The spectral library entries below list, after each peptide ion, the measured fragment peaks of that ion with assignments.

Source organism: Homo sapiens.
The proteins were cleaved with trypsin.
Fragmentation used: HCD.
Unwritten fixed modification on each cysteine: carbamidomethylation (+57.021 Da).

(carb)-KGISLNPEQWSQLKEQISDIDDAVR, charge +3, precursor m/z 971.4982
<peak mz="512.232" i="1000"/>
<peak mz="1129.553" i="890"/> "y19++ isotope"
<peak mz="890.416" i="628"/> "y8+"
<peak mz="1260.599" i="584"/> "y11+"
<peak mz="129.102" i="578"/>
<peak mz="1129.052" i="572"/> "y19++"
<peak mz="625.316" i="418"/>
<peak mz="1003.499" i="411"/> "y9+"
<peak mz="345.223" i="401"/> "y3+"
<peak mz="460.248" i="389"/> "y4+"
<peak mz="688.358" i="375"/> "y6+"
<peak mz="1388.694" i="361"/> "y12+"
<peak mz="1131.559" i="327"/> "y10+"
<peak mz="383.190" i="313"/>
<peak mz="175.118" i="295"/> "y1+"
<peak mz="297.190" i="284"/>
<peak mz="355.159" i="274"/> "int(PEQ)"
<peak mz="1186.574" i="249"/> "y20++ isotope"
<peak mz="258.107" i="202"/> "int(EQ)"
<peak mz="639.342" i="173"/> "b6-NH3+"
<peak mz="1716.865" i="170"/> "y15+"
<peak mz="1371.682" i="159"/> "y24++ isotope"
<peak mz="803.383" i="153"/> "y7+"
<peak mz="314.218" i="148"/> "a3+"
<peak mz="1120.545" i="147"/> "y19-NH3++"
<peak mz="1502.780" i="143"/> "y13+ isotope"
<peak mz="460.310" i="140"/>
<peak mz="347.227" i="138"/>
<peak mz="159.091" i="135"/> "imm. W"
<peak mz="952.478" i="134"/> "y16++ isotope"
<peak mz="255.133" i="133"/>
<peak mz="1286.127" i="132"/> "y22++"
<peak mz="155.081" i="126"/>
<peak mz="575.275" i="125"/> "y5+"
<peak mz="1114.536" i="124"/> "y10-NH3+"
<peak mz="1242.598" i="116"/>
<peak mz="1016.508" i="116"/>
<peak mz="497.306" i="113"/>
<peak mz="394.206" i="111"/>
<peak mz="342.212" i="102"/> "b3+"
<peak mz="622.318" i="101"/>
<peak mz="258.143" i="98"/> "int(KE)"
<peak mz="694.849" i="97"/> "y12++"
<peak mz="1186.082" i="96"/> "y20++"
<peak mz="229.128" i="94"/> "b2+"
<peak mz="371.226" i="93"/> "int(LKE)"
<peak mz="499.320" i="93"/>
<peak mz="325.186" i="90"/> "b3-NH3+"
<peak mz="1501.778" i="89"/> "y13+"
<peak mz="353.216" i="87"/> "int(LKE-H2O)"
<peak mz="299.206" i="85"/>
<peak mz="201.122" i="83"/> "int(IS)"
<peak mz="1371.183" i="82"/> "y24++"
<peak mz="951.978" i="82"/> "y16++"
<peak mz="227.102" i="79"/> "int(PE)"
<peak mz="1126.542" i="78"/>
<peak mz="613.362" i="77"/>
<peak mz="656.367" i="76"/> "b6+"
<peak mz="1177.564" i="76"/> "y20-NH3++"
<peak mz="242.184" i="75"/> "int(LK)"
<peak mz="141.101" i="75"/>
<peak mz="212.102" i="75"/> "b2-NH3+"
<peak mz="541.234" i="73"/> "int(PEQW)"
<peak mz="411.234" i="71"/> "b4-H2O+"
How sure: confident

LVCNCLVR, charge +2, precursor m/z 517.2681
<peak mz="86.097" i="1000"/> "imm. L/I"
<peak mz="72.081" i="564"/> "imm. V"
<peak mz="185.165" i="306"/> "a2+"
<peak mz="821.376" i="273"/> "y6+"
<peak mz="129.102" i="265"/>
<peak mz="136.076" i="212"/>
<peak mz="120.081" i="209"/>
<peak mz="84.081" i="179"/>
<peak mz="661.386" i="154"/>
<peak mz="110.071" i="148"/>
<peak mz="90.095" i="145"/>
<peak mz="175.119" i="133"/> "y1+"
<peak mz="137.116" i="132"/>
<peak mz="84.045" i="114"/>
<peak mz="74.061" i="109"/>
<peak mz="258.144" i="91"/>
<peak mz="133.043" i="91"/> "imm. C(cam)"
<peak mz="187.144" i="89"/>
<peak mz="157.097" i="88"/>
<peak mz="660.383" i="84"/>
<peak mz="240.133" i="74"/>
<peak mz="101.071" i="72"/>
<peak mz="155.127" i="70"/>
<peak mz="213.160" i="65"/> "b2+"
<peak mz="87.056" i="61"/> "imm. N"
<peak mz="147.112" i="60"/>
<peak mz="201.123" i="60"/>
<peak mz="143.117" i="59"/>
<peak mz="102.055" i="57"/>
<peak mz="662.381" i="56"/>
<peak mz="185.127" i="53"/>
<peak mz="172.071" i="50"/>
<peak mz="130.086" i="48"/>
<peak mz="252.179" i="45"/>
<peak mz="137.103" i="43"/>
<peak mz="173.128" i="42"/>
<peak mz="169.133" i="40"/>
<peak mz="141.102" i="38"/>
<peak mz="127.050" i="37"/>
<peak mz="112.087" i="37"/> "imm. R-NH3"
<peak mz="920.441" i="36"/> "y7+"
<peak mz="129.065" i="35"/>
<peak mz="115.087" i="31"/>
<peak mz="88.040" i="20"/>
<peak mz="274.187" i="19"/> "y2+"
<peak mz="215.138" i="19"/>
<peak mz="183.112" i="19"/>
<peak mz="373.189" i="19"/> "b3+"
<peak mz="157.133" i="18"/>
<peak mz="169.097" i="18"/>
<peak mz="180.101" i="18"/>
<peak mz="171.113" i="17"/>
<peak mz="183.076" i="17"/>
<peak mz="541.345" i="17"/>
<peak mz="113.071" i="17"/>
<peak mz="226.117" i="17"/>
<peak mz="159.076" i="16"/>
<peak mz="198.087" i="16"/>
<peak mz="155.082" i="16"/>
<peak mz="547.300" i="16"/> "y4+"
<peak mz="116.071" i="15"/>
<peak mz="191.117" i="15"/>
<peak mz="606.368" i="15"/>
<peak mz="876.523" i="14"/>
How sure: confident

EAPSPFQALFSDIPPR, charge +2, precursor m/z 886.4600
<peak mz="369.226" i="1000"/> "y3+"
<peak mz="694.374" i="684"/> "y12++"
<peak mz="237.135" i="623"/>
<peak mz="786.411" i="620"/> "y14++"
<peak mz="1388.735" i="484"/>
<peak mz="831.437" i="442"/> "y7+"
<peak mz="1015.561" i="420"/> "y9+"
<peak mz="482.309" i="420"/> "y4+"
<peak mz="294.953" i="416"/>
<peak mz="944.525" i="381"/> "y8+"
<peak mz="1387.755" i="215"/> "y12+"
<peak mz="367.015" i="206"/>
<peak mz="350.221" i="189"/>
<peak mz="809.409" i="186"/>
<peak mz="1143.634" i="177"/> "y10+"
<peak mz="373.189" i="164"/> "int(PFQ)"
<peak mz="120.082" i="161"/> "imm. F"
<peak mz="449.865" i="160"/>
<peak mz="251.150" i="154"/>
<peak mz="449.923" i="151"/>
<peak mz="684.369" i="151"/> "y6+"
<peak mz="305.180" i="145"/>
<peak mz="406.025" i="144"/>
<peak mz="533.891" i="119"/>
<peak mz="494.204" i="113"/>
<peak mz="185.093" i="112"/> "int(PS)"
<peak mz="175.120" i="108"/> "y1+"
<peak mz="110.072" i="107"/>
<peak mz="417.703" i="106"/>
<peak mz="257.770" i="102"/>
<peak mz="349.672" i="98"/>
<peak mz="225.362" i="91"/>
<peak mz="180.337" i="88"/>
<peak mz="129.053" i="84"/>
<peak mz="129.103" i="82"/>
<peak mz="165.201" i="81"/>
<peak mz="195.350" i="78"/>
<peak mz="173.654" i="75"/>
<peak mz="162.789" i="73"/>
<peak mz="178.079" i="71"/>
<peak mz="162.945" i="66"/>
<peak mz="204.572" i="66"/>
<peak mz="128.417" i="63"/>
<peak mz="128.330" i="60"/>
How sure: confident